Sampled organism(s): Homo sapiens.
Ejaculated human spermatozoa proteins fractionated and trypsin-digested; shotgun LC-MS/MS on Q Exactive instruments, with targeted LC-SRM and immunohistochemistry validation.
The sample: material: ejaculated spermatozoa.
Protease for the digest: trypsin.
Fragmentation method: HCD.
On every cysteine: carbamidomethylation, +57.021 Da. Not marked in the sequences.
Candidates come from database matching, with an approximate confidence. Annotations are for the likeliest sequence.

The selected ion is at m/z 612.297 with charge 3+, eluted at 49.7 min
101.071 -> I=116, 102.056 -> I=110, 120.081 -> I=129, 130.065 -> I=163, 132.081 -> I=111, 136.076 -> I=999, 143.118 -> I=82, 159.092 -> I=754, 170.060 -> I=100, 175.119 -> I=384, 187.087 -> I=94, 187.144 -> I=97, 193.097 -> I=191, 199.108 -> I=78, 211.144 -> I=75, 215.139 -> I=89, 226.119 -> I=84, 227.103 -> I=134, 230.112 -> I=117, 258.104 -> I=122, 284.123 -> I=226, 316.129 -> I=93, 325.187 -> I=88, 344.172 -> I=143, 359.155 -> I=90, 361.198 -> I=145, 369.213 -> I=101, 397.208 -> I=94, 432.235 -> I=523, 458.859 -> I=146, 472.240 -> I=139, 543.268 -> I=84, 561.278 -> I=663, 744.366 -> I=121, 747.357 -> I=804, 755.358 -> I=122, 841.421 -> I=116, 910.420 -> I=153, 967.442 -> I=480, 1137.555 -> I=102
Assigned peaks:
imm Q	101.071
imm E	102.056
imm Y	136.076
imm W	159.092
y1	175.119
a2	187.144
internal EP-CO	199.108
b2	215.139
internal EP	227.103
internal TQ	230.112
internal PQ[+0.9840]G	284.123
internal WE	316.129
b3-H2O	325.187
y2-NH3	344.172
internal TQE	359.155
y2	361.198
internal PQ[+0.9840]GL	397.208
y3	432.235
b4	472.240
y4-H2O	543.268
y4	561.278
y5	747.357
b7	755.358
y6	910.420
y7	967.442
y9	1137.555
Shortlist:
- ITQEPQ[+0.9840]GLGYWEAWR | 0.98
Modified residues: deamidation on Q6
Elemental formula: C85H119N21O25
Theoretical neutral mass: 1833.8686 Da
Source protein: Sperm acrosome membrane-associated protein 3 (SPACA3, Q8IXA5)
Residues: 184-198
Neutral mass: 1833.869 Da